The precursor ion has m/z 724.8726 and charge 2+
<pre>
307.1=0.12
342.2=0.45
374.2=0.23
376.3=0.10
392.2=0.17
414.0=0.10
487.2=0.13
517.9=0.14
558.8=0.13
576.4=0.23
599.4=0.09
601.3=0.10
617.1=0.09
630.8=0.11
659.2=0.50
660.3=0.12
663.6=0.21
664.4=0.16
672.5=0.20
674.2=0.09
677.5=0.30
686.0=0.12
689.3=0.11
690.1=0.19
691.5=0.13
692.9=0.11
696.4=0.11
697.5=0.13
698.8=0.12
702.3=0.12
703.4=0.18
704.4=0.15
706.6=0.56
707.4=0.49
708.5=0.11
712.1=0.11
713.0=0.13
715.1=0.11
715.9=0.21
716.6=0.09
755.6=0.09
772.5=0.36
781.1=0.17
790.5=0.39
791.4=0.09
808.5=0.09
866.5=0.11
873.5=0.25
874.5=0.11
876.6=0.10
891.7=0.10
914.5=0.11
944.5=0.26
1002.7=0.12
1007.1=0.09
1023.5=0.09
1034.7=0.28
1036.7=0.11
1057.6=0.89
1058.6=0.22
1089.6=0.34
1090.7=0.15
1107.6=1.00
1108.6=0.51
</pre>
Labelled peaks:
y4: 392.2
y6: 576.4
y7: 677.5
y8: 790.5
y11: 1107.6
b3: 342.2
b6: 659.2
b7: 772.5
b8: 873.5
b9: 944.5
b10: 1057.6
y4-H2O: 374.2
precursor-H2O^2+: 715.9
b6 13C: 660.3
y8 13C: 791.4
b8 13C: 874.5
b10 13C: 1058.6
y11 13C: 1108.6
Sequence: NQVPGYLTAIGTQS (strong, 90%)
Mods: none; Formula: C63H101N17O22; Calculated mass: 1447.7307 Da; Matched intensity: 48%; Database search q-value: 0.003; Observed mass: 1447.731 Da; Stretches of unproven order: N1-V3, P4-Y6, G11-S14

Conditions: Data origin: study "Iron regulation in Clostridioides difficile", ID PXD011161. Biological source: Clostridioides difficile 050-P50-2011. Cells lysed by sonication in urea/thiourea/CHAPS buffer, acetone precipitation, SDS-PAGE with lanes cut into 10 slices, in-gel trypsin digestion; nanoLC (self-packed C18, 80 min acetic acid/acetonitrile gradient) on an Orbitrap Elite. The sample: material: cells (cytoplasmic proteome); genotype: wild type; treatment: high iron; dose: 15 µM iron; time: exponential growth phase; medium: Clostridium difficile minimal medium (CDMM). Proteolysis: trypsin. Fragment spectra were generated by CID and measured on LTQ Orbitrap Elite. Fragment tolerance: 0.5 m/z.